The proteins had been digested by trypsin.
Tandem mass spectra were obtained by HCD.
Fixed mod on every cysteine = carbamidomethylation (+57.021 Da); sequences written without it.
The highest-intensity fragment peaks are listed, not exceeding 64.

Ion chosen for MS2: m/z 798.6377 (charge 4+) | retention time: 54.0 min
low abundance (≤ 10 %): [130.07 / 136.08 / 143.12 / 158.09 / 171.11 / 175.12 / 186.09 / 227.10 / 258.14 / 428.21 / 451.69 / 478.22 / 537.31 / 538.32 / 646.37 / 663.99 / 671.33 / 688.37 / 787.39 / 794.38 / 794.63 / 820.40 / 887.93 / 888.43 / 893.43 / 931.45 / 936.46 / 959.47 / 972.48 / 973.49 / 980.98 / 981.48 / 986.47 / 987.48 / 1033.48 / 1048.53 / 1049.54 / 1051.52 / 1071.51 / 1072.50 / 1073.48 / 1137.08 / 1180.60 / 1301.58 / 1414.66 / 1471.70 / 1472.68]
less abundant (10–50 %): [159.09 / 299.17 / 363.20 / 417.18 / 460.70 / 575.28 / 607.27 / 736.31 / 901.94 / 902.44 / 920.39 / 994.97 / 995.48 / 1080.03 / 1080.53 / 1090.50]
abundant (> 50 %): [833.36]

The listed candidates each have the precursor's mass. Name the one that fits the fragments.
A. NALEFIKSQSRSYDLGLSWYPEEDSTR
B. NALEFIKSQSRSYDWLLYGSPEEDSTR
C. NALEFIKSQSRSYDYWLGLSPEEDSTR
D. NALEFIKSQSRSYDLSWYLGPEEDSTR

C: NALEFIKSQSRSYDYWLGLSPEEDSTR. How many b and y ions match? 13 for A, 15 for B, 21 for C and 13 for D.

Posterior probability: 99%
Annotation: 136.08 (Y immonium); 143.12 (int(LG-CO)); 158.09 (a2); 159.09 (W immonium); 171.11 (int(LG)); 175.12 (y1); 186.09 (b2); 227.10 (int(PE)); 258.14 (int(GLS)); 299.17 (b3); 363.20 (y3); 417.18 (y7++); 428.21 (b4); 451.69 (y8-H2O++); 460.70 (y8++); 478.22 (y4); 575.28 (b5); 607.27 (y5); 671.33 (b6-NH3); 688.37 (b6); 736.31 (y6); 794.38 (prec-NH3++++); 794.63 (prec-NH3++++ M+1); 820.40 (b14++); 833.36 (y7); 893.43 (b15-NH3++); 901.94 (b15++); 902.44 (b15++ M+1); 920.39 (y8); 986.47 (b16-NH3++); 994.97 (b16++); 995.48 (b16++ M+1); 1033.48 (y9); 1051.52 (b17++); 1071.51 (b18-NH3++); 1073.48 (y10-NH3); 1080.03 (b18++); 1080.53 (b18++ M+1); 1090.50 (y10)